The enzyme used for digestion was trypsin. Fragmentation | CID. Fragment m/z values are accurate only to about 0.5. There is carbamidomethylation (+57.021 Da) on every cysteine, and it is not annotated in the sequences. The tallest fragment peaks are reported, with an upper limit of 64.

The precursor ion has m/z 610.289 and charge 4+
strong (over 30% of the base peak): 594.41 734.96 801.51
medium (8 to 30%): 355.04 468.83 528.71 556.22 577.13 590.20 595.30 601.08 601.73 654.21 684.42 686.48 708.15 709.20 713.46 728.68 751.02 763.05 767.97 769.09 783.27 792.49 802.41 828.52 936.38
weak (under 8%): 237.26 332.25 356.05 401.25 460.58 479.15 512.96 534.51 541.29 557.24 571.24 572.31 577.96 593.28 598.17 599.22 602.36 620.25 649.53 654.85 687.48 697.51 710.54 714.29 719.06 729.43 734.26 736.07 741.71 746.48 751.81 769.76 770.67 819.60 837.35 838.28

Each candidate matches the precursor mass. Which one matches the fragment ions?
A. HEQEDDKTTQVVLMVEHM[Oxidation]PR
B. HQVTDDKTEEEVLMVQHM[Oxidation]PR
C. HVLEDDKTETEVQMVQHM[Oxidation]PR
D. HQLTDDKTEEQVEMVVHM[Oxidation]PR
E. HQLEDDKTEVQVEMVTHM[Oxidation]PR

HVLEDDKTETEVQMVQHM[Oxidation]PR, option C.

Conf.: 0.99
Explained peaks:
b5 594.41
y18(3+) 734.96
y13(2+) 801.51
y19(3+) 767.97
y11(2+) 686.48
b5 iso1 595.30
y12(2+) 751.02
b14(2+) 828.52
y5 684.42
b6(2+) 355.04
y4 556.22
y16(3+) 654.21
y13-H2O(2+) 792.49
b6 709.20
y6 783.27
b13(2+) 763.05
b7 837.35
b2 237.26
b4 479.15
b3-H2O 332.25
y4 iso1 557.24